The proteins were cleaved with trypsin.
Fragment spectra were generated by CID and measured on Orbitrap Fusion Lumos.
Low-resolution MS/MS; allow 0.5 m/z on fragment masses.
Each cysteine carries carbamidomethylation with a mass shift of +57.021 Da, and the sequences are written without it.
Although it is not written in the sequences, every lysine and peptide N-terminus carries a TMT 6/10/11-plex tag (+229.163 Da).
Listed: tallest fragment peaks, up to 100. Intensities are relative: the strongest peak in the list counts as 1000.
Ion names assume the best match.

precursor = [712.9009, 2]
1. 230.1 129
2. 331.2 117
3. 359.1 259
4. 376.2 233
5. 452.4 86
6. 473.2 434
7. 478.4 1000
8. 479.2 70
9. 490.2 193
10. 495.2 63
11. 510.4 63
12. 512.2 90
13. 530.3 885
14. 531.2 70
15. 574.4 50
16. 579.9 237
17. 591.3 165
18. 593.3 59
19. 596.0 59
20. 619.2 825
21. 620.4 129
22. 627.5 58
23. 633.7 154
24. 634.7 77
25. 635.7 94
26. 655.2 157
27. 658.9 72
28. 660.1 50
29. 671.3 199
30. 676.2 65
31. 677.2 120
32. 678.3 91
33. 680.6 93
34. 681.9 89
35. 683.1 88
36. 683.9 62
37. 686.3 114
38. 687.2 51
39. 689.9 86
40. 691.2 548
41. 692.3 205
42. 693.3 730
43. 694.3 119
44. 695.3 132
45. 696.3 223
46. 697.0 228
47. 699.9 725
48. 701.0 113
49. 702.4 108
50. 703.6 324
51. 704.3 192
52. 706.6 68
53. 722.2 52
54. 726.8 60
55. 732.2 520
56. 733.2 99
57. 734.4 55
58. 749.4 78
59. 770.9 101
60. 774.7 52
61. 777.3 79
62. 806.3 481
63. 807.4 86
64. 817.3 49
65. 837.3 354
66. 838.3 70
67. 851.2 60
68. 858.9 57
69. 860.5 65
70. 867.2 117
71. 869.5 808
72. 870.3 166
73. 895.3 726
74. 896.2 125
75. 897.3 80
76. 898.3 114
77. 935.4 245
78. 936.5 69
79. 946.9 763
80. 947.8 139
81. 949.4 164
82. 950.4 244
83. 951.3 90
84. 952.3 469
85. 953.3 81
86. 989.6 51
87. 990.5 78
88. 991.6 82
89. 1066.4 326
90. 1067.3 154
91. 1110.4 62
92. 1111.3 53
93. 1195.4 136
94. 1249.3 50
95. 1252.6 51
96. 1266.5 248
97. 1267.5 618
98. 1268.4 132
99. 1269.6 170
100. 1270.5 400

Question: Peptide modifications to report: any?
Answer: No modification to report.

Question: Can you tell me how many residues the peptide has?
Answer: It has 8 residues.

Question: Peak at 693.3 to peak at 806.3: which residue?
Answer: gap=113.0; residue=leucine or isoleucine (L/I); residue mass=113.1

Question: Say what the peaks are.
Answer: y3 (530.3), b3 (619.2), y4 (693.3), b5 (895.3), b4 (732.2), y5 (806.3), b6 (952.3), y2 (473.2), y7 (1066.4), p-H2O 2+ (703.6), b1 (359.1), y6 (935.4), y1 (376.2), b2 (490.2), a3 (591.3), y7 M+1 (1067.3), b5 M+1 (896.2), y4 M+1 (694.3), a1 (331.2), b4 M+1 (733.2), y3-H2O (512.2), y5 M+1 (807.4), b6 M+1 (953.3), y3 M+1 (531.2), y6 M+1 (936.5)

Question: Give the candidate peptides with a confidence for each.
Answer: EMELYGPK 99%